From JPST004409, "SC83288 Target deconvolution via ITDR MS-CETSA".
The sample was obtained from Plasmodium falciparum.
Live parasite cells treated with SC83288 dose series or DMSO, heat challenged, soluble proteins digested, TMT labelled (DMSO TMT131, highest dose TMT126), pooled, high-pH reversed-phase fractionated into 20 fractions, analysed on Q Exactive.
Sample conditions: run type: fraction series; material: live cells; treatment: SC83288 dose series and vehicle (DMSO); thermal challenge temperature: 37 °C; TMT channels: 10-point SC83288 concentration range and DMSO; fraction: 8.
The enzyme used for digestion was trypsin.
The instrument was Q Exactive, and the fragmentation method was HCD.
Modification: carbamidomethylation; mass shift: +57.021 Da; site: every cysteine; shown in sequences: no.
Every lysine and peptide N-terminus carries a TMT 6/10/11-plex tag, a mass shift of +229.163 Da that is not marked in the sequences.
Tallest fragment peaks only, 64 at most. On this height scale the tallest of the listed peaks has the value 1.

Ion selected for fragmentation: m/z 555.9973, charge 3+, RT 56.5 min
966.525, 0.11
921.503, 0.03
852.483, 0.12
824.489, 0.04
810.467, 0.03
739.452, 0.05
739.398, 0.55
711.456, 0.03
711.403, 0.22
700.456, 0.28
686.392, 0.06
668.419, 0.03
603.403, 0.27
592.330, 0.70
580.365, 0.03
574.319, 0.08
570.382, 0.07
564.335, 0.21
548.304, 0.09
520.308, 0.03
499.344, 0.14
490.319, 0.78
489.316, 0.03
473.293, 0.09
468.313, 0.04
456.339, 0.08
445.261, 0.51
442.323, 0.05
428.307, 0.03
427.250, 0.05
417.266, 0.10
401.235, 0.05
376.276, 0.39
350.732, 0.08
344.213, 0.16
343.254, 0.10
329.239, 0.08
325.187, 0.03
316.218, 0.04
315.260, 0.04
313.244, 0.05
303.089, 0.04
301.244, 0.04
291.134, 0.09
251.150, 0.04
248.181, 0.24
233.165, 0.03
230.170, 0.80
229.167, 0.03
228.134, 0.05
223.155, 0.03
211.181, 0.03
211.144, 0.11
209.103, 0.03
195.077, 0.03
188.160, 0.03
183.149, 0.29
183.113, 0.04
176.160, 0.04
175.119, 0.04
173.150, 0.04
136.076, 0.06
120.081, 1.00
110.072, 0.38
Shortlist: {"NTFFLNPLNK": "high"}
Mods: only the fixed ones
Precursor mass error: +2.7 ppm
Intensity explained: 74%
Backbone bonds with an ion: 9 of 9
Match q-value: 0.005
Source protein: Glutamate dehydrogenase (gdh, Q9NGT0)
Organism: Plasmodium falciparum
Precursor neutral mass: 1664.970 Da
Annotated peaks: 120.081 (Imm-F) | 183.149 (int PL-CO) | 211.144 (int PL) | 228.134 (int LN) | 230.170 (whole tag) | 316.218 (a1) | 325.187 (int LNP) | 344.213 (b1) | 350.732 (y4^2) | 376.276 (y1) | 417.266 (a2) | 427.250 (b2-H2O) | 445.261 (b2) | 473.293 (y2-NH3) | 490.319 (y2) | 564.335 (a3) | 574.319 (b3-H2O) | 592.330 (b3) | 603.403 (y3) | 700.456 (y4) | 711.403 (a4) | 739.398 (b4) | 824.489 (a5) | 852.483 (b5) | 966.525 (b6)